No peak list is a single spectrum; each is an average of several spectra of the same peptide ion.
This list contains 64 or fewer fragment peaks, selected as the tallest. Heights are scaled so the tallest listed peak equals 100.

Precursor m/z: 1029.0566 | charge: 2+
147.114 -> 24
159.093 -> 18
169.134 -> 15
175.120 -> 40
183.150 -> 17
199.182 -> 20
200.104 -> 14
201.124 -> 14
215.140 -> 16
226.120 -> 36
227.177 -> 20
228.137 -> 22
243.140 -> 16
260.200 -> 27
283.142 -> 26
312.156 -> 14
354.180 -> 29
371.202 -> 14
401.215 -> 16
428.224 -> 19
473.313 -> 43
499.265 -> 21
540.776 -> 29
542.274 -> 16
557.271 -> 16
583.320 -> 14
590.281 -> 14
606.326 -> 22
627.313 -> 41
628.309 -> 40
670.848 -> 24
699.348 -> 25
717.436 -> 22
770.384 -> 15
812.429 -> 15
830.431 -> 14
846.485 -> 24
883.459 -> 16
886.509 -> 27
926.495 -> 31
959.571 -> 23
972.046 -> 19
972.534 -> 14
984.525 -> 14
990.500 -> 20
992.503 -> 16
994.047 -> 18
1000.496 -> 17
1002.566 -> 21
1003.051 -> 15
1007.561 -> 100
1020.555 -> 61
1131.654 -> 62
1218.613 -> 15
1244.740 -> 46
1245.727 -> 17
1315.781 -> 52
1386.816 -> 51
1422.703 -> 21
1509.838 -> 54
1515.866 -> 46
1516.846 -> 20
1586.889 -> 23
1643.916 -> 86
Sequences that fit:
  (carb)-AGNKGAEAALTALEMINVLK | 65%
  AGNK(carb)GAEAALTALEMINVLK | 30%
From protein: 6,7-dimethyl-8-ribityllumazine synthase (ribE, P61714)
Peak labels, assuming the first:
ion	m/z
y16	1643.92
y10	1131.65
prec-NH3 2+	1020.56
y12	1315.78
y13	1386.82
y11	1244.74
y14	1515.87
y4	473.31
b12-H2O 2+	540.78
y17 2+	886.51
y2	260.20
y7	846.49
b14 2+	670.85
y1	147.11
y8	959.57
y15	1586.89
y6	717.44
b13 2+	606.33
int IN	228.14
y14 M+1	1516.85
y19 2+	972.05
y11 M+1	1245.73
b6	542.27
int LT	215.14
int LE	243.14
y19 2+ M+1	972.53
int NKGA	371.20

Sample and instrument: Organism: Escherichia coli. Acquired with HCD fragmentation.